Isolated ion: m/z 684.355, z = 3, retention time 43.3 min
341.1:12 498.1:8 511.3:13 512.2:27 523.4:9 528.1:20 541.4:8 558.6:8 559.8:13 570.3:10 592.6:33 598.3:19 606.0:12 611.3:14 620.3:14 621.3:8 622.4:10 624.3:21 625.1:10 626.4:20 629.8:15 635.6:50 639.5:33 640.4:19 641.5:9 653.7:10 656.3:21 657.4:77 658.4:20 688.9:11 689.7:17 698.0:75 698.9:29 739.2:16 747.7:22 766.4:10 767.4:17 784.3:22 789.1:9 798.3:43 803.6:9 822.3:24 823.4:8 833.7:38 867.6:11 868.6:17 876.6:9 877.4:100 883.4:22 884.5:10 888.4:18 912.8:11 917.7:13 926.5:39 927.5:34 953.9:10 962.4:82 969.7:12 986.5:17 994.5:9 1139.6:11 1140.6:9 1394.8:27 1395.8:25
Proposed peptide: KAVSATVPSAGAQVQKHNEE [very high]
Mods: none
Explained intensity: 57%
Source protein: Coronin-like protein crn1 (crn1, O13923)
Species: Schizosaccharomyces pombe
Annotation: 528.1 = y4; 656.3 = y5 +K; 784.3 = y6 +Q; 883.4 = y7 +V; 1139.6 = y10 +GAQ; 570.3 = y10^2; 606.0 = y11^2 +A; 1394.8 = y13 +PS; 698.0 = y13^2; 747.7 = y14^2 +V; 798.3 = y15^2 +T; 833.7 = y16^2 +A; 877.4 = y17^2 +S; 926.5 = y18^2 +V; 962.4 = y19^2 +A; 657.4 = b7; 969.7 = b11; 592.6 = b18^3; 635.6 = b19^3 +E; 767.4 = y6-17; 994.5 = y8-17; 658.4 = b7 isotope; 884.5 = y7 isotope; 1140.6 = y10 isotope

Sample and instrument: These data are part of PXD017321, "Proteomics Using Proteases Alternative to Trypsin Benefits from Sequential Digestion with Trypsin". Species sampled: Schizosaccharomyces pombe OY26. Recorded for this sample: strain: oy26; material: whole cell lysate; extract: in-gel digest with GluC. The enzyme used for digestion was Glu-C. Tandem mass spectra were obtained on LTQ Orbitrap Elite by means of CID fragmentation. The fragment scans are low resolution (about ±0.5 m/z).